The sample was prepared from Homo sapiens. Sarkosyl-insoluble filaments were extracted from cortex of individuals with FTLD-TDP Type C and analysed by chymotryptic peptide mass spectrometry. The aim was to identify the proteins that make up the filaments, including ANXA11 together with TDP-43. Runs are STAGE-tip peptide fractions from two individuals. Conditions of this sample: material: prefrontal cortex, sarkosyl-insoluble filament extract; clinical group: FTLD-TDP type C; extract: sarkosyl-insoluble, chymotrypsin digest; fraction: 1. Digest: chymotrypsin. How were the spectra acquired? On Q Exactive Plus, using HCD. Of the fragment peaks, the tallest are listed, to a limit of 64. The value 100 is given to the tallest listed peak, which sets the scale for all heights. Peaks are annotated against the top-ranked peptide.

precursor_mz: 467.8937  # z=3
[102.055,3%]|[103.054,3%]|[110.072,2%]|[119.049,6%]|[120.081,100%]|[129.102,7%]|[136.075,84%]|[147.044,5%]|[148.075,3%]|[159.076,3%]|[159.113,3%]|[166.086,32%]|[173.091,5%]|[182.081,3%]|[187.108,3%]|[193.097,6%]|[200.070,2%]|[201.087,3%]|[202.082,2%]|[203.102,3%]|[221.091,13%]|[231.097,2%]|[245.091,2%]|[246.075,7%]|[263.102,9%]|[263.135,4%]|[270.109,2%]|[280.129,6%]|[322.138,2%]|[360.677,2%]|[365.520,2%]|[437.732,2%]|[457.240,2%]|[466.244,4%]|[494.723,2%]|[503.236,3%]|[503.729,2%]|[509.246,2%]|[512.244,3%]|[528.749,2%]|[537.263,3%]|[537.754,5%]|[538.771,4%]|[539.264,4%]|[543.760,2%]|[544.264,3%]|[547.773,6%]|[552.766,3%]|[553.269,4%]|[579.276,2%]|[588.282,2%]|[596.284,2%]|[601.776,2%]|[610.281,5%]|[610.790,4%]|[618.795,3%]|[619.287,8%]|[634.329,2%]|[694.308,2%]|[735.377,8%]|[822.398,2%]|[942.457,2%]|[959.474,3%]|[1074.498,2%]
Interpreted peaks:
166.086,y1
280.129,y2
221.091,b2
322.138,b3
579.276,b5
694.308,b6
822.398,b7
512.244,b9(2+)
618.795,b11(2+)
148.075,y1-H2O
263.102,y2-NH3
503.236,b9-H2O(2+)
503.729,b9-NH3(2+)
552.766,b10-H2O(2+)
610.281,b11-NH3(2+)
193.097,a2
159.076,int. GT
159.113,int. SV-CO
187.108,int. SV
202.082,int. NS
203.102,int. TE-CO
231.097,int. TE
102.055,E immonium
120.081,F immonium
136.075,Y immonium
Plausible peptides:
1. YGTEKDKNSVNF (prob. 0.99)
PTMs: none; Elemental formula: C61H92N16O22; Theoretical neutral mass: 1400.6572 Da; Precursor error: +1.5 ppm; Explained intensity: 69%; Bonds covered: 8 of 11; Observed mass: 1400.659 Da; Order taken from the database: Y1-G2, E4-K5, N8-S9